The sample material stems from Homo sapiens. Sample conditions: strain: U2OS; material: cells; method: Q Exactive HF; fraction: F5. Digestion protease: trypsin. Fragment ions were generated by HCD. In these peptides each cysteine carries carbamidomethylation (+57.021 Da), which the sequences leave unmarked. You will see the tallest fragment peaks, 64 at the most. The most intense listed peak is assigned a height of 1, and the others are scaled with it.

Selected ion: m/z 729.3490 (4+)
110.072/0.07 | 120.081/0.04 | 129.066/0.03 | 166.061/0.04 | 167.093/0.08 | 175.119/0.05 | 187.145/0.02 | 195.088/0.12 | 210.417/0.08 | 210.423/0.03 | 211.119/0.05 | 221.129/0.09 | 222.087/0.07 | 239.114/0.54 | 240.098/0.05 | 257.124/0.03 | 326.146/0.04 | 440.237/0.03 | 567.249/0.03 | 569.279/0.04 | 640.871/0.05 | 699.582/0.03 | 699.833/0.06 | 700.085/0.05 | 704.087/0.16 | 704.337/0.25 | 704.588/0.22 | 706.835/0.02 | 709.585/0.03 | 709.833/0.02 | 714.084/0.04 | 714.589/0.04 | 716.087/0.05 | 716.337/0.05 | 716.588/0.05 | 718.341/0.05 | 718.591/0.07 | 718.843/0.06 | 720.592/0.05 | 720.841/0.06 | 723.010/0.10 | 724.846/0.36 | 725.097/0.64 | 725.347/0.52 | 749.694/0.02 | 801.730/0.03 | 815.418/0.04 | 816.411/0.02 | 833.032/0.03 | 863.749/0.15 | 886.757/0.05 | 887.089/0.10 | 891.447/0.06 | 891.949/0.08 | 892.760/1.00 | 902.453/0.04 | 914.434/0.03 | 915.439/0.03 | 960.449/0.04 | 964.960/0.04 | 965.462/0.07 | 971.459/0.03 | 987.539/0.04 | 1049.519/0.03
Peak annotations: 892.76 = y23+++, 725.10 = precursor-NH3++++, 239.11 = b2, 725.35 = precursor-NH3++++ isotope, 724.85 = precursor-H2O++++, 704.34 = y24++++ isotope, 704.59 = y24++++ 2nd isotope, 704.09 = y24++++, 863.75 = y22+++, 891.95 = y15++ isotope, 110.07 = Imm-H, 891.45 = y15++, 175.12 = y1, 211.12 = a2, 640.87 = y11++, 326.15 = b3, 120.08 = Imm-F, 567.25 = b10++, 801.73 = y20+++, 971.46 = y16++, 749.69 = y19+++
Best match: THSGERPHACPECDRTFSLSSTLLR (prob. 0.90)
Modifications: only the fixed ones
Monoisotopic mass: 2913.3610 Da
Matched intensity: 67%
Source protein: Zinc finger protein 48 (ZNF48, Q96MX3)
Stretches of unproven order: G4-E5, P7-A9, P11-D14, R15-L24